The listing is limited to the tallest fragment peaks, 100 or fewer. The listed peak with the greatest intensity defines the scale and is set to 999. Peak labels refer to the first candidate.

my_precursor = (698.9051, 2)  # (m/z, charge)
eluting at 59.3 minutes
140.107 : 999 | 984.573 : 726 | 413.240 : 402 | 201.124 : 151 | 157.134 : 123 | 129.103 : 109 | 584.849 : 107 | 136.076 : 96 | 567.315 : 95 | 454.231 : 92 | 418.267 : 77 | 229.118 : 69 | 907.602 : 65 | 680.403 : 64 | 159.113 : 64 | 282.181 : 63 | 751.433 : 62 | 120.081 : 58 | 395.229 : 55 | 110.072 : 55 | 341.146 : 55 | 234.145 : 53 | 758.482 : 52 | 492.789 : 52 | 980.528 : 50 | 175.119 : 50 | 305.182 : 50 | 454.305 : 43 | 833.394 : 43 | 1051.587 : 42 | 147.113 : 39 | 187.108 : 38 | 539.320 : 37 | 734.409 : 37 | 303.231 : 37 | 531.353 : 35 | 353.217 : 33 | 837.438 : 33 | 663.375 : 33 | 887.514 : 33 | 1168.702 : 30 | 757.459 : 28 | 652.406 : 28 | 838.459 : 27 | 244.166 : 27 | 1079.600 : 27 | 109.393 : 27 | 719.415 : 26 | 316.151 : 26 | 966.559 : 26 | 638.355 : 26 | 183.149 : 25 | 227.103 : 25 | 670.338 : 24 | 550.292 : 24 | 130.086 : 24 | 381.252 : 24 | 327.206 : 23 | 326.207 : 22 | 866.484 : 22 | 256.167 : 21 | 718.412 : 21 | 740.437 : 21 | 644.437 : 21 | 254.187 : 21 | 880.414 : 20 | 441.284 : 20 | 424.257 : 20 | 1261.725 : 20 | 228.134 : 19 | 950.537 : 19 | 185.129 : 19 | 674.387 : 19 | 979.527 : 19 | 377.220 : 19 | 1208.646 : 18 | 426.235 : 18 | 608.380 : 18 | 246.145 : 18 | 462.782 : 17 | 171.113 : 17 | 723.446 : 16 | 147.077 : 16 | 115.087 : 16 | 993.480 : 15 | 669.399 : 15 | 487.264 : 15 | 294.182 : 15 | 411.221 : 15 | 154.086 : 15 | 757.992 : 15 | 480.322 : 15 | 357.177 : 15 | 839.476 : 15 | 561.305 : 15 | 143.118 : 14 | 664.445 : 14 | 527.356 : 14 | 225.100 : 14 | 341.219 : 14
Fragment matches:
  147.113 y(1) +K
  234.145 y(2) +S
  305.182 y(3) +A
  418.267 y(4) +L
  531.353 y(5) +L
  644.437 y(6) +L
  758.482 y(7) +N
  887.514 y(8) +E
  984.573 y(9) +P
  492.789 y(9) 2+
  1168.702 y(10) +K[Propionyl]
  584.849 y(10) 2+
  229.118 b(2) +DL
  413.240 b(3) +K[Propionyl]
  129.103 y(1)-H2O
  130.086 y(1)-NH3
  966.559 y(9)-H2O
  395.229 b(3)-H2O
  201.124 a(2)
  341.146 PEN internal
  341.219 NLL internal
  357.177 ENL internal
  454.231 PENL internal
  454.305 NLLL internal
  567.315 PENLL internal
  680.403 PENLLL internal
Possible identities:
#1 DLK[Propionyl]PENLLLASK - 90%
Mods: propionylation on K3; Chemical formula: C63H109N15O20; Monoisotopic mass: 1395.7973 Da; Precursor mass error: -1.2 ppm; Bond coverage: 10 of 11; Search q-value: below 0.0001; Precursor neutral mass: 1395.796 Da

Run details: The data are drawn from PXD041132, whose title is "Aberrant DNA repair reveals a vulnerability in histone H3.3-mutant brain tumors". The sample analysed here came from Homo sapiens. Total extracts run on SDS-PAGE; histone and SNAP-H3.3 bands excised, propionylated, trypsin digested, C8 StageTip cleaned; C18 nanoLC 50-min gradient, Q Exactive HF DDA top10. The sample: strain: U2OS; material: cells (histone gel bands from total extract). Digested with trypsin. Instrument used: Q Exactive HF. Fragmentation used: HCD.